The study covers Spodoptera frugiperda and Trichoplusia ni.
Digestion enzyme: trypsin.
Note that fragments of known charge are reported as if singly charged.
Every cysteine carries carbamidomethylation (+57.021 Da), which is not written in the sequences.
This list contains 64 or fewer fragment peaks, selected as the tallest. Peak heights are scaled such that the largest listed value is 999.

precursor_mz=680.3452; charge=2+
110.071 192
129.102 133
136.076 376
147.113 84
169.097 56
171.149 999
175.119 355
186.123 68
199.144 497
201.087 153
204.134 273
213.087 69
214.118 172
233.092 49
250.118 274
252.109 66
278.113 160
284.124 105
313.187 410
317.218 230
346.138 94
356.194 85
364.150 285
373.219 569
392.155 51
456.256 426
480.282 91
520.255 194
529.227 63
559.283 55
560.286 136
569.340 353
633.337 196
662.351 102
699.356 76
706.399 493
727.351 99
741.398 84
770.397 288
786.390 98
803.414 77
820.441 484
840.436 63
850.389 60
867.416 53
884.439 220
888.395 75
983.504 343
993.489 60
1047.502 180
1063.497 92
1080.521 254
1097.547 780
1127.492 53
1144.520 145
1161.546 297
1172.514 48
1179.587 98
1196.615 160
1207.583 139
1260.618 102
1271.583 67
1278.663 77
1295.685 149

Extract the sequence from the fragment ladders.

The precursor ion at m/z 680.3452 carries charge 2+, so its neutral mass is 1358.676 Da.

Here is the y series, read from the C-terminus and starting from water plus a proton (19.018):
y1 175.119: +156.101 = R
y3 373.219: +198.100 = possibly P + T
y4 520.255: +147.036 = M(+15.99)
y5 633.337: +113.082 = L/I
y6 770.397: +137.060 = H
y7 884.439: +114.042 = N
y8 1047.502: +163.063 = Y
y9 1161.546: +114.044 = N
y10 1260.618: +99.072 = V
Remainder from the last y ion to MH+: 99.07 = V

b ladder (N-terminus first), start = proton (1.007):
b2 199.144: +198.137 = tentatively V + V
b3 313.187: +114.043 = N
b? 727.351: +414.164 = a stretch of undetermined residues
b? 840.436: +113.085 = L/I

What the steps support is VVNYNHLM(ox)<198.100>R; they leave the rest open. L = Leu or Ile.

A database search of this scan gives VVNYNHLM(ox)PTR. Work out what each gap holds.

Gap 198.100 -> PT (198.100)
Peptide mass: 1358.677 Da (calculated).

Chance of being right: 0.99
Fragment annotation:
110.071,Imm-H
136.076,Imm-Y
171.149,a2
175.119,y1
186.123,int VN-CO
199.144,b2
214.118,int VN
250.118,int NY-CO
252.109,int NH
278.113,int NY
313.187,b3
356.194,y3-NH3
373.219,y3
392.155,int NYN
456.256,y4-CH4SO
520.255,y4
569.340,y5-CH4SO
633.337,y5
699.356,a6
706.399,y6-CH4SO
727.351,b6
770.397,y6
820.441,y7-CH4SO
840.436,b7
867.416,y7-NH3
884.439,y7
983.504,y8-CH4SO
1047.502,y8
1097.547,y9-CH4SO
1144.520,y9-NH3
1161.546,y9
1196.615,y10-CH4SO
1260.618,y10